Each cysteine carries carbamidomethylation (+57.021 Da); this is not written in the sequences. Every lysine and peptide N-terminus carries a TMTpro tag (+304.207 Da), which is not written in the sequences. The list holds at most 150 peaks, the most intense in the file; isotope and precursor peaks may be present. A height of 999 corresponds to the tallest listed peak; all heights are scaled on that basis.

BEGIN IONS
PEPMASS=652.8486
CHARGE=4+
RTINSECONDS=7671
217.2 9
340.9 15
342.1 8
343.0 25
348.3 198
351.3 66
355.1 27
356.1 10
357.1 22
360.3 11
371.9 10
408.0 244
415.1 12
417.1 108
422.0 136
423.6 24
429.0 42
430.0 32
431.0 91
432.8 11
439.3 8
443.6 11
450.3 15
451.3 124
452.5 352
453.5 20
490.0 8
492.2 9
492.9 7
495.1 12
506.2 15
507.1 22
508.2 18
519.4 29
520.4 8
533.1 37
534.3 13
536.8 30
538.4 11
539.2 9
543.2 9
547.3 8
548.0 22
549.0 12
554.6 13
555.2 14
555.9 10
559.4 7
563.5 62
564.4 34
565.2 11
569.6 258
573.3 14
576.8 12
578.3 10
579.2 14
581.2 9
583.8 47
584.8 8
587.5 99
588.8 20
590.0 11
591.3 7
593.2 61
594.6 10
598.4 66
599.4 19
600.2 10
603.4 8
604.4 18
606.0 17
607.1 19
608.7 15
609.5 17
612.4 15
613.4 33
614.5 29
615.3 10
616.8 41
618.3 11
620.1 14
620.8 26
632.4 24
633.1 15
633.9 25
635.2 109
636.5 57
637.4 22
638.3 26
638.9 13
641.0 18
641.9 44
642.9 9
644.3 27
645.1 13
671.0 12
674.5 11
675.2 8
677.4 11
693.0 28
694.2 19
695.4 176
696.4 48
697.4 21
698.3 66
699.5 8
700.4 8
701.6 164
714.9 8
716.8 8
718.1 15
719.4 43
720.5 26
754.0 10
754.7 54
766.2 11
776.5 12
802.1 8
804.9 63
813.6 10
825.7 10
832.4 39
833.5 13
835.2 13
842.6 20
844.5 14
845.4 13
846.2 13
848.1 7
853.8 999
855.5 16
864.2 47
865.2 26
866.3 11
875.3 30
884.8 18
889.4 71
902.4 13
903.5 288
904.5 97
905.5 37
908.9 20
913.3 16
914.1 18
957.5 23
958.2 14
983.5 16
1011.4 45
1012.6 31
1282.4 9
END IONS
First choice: TLISLAPGS(+79.97)PNPSM(+15.99)FPFK
How sure: 98%
Competing matches: none found
Elemental formula: C105[13C]14H189N22[15N]4O34PS | Monoisotopic mass: 2607.3669 Da | Precursor error: -0.6 ppm | Explained intensity: 47% | Bond coverage: 11 of 17 | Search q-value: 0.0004 | Protein: Kynurenine/alpha-aminoadipate aminotransferase, mitochondrial (Aadat, Q9WVM8) | Location: 32-49 | Measured neutral mass: 2607.365 Da | Residues the ladder does not order: T1-L2, P7-S9, P10-N11, P12-M14
Identified fragments:
348.3,y3^2
417.1,b5^2
422.0,y4^2
451.3,y1
452.5,b6^2
519.4,b2
520.4,b2 M+1
587.5,y7^2
598.4,y2
599.4,y2 M+1
632.4,b3
693.0,y9^2
695.4,y3
696.4,y3 M+1
719.4,b4
720.5,b4 M+1
832.4,b5
833.5,b5 M+1
853.8,y12^2
903.5,b6
904.5,b6 M+1

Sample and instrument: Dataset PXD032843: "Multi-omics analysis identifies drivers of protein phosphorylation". Sample: Mus musculus. Conditions of this sample: strain: Collaborative Cross strains (mixed in multiplex); material: kidney; treatment: fasted 6 hours; extract: Fe-NTA phosphopeptide enrichment; multiplexed samples: male and female mice of 58 Collaborative Cross strains plus pooled reference. Digest: trypsin. The fragments were produced by CID. MS2 resolution: low (0.5 m/z tolerance).